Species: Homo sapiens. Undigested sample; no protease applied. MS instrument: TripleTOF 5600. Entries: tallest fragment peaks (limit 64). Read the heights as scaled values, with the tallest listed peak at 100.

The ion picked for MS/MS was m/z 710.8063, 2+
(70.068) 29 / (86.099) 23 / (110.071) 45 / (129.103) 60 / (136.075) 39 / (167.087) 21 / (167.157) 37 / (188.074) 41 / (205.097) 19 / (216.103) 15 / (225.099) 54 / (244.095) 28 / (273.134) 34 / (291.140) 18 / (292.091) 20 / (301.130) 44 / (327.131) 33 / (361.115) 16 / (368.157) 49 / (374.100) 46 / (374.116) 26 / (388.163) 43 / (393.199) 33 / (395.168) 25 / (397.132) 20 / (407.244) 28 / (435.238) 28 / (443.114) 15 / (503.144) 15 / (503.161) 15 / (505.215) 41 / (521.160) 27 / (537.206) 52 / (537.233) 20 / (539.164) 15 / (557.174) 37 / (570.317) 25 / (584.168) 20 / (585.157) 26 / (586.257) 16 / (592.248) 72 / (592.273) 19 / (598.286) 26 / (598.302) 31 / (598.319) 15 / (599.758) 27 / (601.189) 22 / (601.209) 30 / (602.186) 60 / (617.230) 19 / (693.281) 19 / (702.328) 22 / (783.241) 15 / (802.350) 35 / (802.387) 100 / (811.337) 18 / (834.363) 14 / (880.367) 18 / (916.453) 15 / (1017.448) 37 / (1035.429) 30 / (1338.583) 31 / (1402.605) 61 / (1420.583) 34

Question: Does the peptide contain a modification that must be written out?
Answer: Yep: oxidation on M3.

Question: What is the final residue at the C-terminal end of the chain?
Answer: Tryptophan, W.

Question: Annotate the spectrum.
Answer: y1 (205.10), y2 (368.16), y3 (505.22), y4 (592.25), y6 (802.39), b2 (244.10), b3-CH4SO (327.13), b3-NH3 (374.10), b5-H2O (601.21), b5-NH3 (602.19), b7-H2O (811.34), b9-H2O (1035.43), b10-H2O++ (599.76), precursor (1420.58), int(SHY) (388.16), imm. P (70.07), imm. L/I (86.10), imm. H (110.07), imm. Y (136.08)

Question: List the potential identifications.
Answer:
1. QDM(ox)NNPLSHYW (confident)

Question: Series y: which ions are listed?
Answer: y1, y2, y3, y4 and y6.